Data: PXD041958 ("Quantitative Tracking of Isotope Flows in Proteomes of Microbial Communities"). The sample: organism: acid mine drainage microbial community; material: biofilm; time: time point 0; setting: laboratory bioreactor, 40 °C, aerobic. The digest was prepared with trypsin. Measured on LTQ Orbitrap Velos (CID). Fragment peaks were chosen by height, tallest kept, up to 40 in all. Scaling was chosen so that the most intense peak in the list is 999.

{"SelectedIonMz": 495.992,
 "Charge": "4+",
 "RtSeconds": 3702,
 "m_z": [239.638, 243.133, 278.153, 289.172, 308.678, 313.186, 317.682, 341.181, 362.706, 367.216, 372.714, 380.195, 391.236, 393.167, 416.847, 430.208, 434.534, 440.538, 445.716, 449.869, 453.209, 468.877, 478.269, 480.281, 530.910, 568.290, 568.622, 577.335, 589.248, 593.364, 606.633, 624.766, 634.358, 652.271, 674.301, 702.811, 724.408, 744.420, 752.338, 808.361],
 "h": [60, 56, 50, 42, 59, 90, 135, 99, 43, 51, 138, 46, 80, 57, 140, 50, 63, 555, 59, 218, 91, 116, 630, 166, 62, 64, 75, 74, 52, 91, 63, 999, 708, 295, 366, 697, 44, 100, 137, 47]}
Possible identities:
* YDTRPEHYDAVGVSLMK - almost certain
PTMs: none
Molecular formula: C87H133N23O28S
Explained intensity: 69%
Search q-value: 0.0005
Stretches of unproven order: T3-D9, M16-K17
Identified fragments: 278.153 -> y2; 391.236 -> y3; 478.269 -> y4; 239.638 -> y4++; 577.335 -> y5; 289.172 -> y5++; 634.358 -> y6; 317.682 -> y6++; 367.216 -> y7++; 568.290 -> y15+++; 606.633 -> y16+++; 589.248 -> b9++; 393.167 -> b9+++; 624.766 -> b10++; 416.847 -> b10+++; 674.301 -> b11++; 449.869 -> b11+++; 702.811 -> b12++; 468.877 -> b12+++; 530.910 -> b14+++; 308.678 -> y6-H2O++; 568.622 -> y15+++ iso1